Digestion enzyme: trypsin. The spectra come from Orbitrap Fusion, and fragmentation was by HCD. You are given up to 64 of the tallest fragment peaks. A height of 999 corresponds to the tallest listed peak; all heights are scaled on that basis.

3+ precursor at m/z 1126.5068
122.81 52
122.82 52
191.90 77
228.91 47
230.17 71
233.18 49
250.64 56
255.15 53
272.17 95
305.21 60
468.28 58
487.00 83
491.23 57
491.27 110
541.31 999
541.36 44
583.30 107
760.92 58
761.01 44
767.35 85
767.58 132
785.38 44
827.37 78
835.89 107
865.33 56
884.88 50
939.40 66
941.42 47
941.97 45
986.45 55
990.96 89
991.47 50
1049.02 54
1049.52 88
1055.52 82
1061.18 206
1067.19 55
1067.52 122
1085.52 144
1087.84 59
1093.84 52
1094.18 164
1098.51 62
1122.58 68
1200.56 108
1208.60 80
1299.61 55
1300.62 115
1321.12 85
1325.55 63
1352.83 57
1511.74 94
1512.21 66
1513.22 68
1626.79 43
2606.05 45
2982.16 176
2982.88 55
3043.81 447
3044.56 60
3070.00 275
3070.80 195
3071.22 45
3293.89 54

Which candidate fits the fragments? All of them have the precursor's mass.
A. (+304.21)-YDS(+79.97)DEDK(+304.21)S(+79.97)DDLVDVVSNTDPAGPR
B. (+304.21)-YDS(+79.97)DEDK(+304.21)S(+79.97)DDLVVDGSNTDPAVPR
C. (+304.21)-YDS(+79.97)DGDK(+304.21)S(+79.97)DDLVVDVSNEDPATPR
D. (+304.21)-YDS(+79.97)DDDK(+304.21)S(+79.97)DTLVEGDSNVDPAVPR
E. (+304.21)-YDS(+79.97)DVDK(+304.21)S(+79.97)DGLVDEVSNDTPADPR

Result: C, (+304.21)-YDS(+79.97)DGDK(+304.21)S(+79.97)DDLVVDVSNEDPATPR.

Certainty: confident
Peak identities:
y(5)+: 541.31
p-H3PO4+++ isotope: 1094.18
y(10)+: 1085.52
y(10)-H2O+: 1067.52
y(11)+: 1200.56
b(2)+: 583.30
y(2)+: 272.17
b(12)-H3PO4++: 990.96
b(4)-H3PO4+: 767.35
b(9)-H3PO4++: 827.37
b(6)-H3PO4+: 939.40
cleaved tag: 305.21
b(1)+: 468.28
b(4)+: 865.33
y(9)+: 986.45
y(12)+: 1299.61
y(2)-NH3+: 255.15
p-H3PO4+++: 1093.84
b(10)-H3PO4++: 884.88
b(11)-H3PO4++: 941.42
y(7)+: 785.38
y(15)+: 1626.79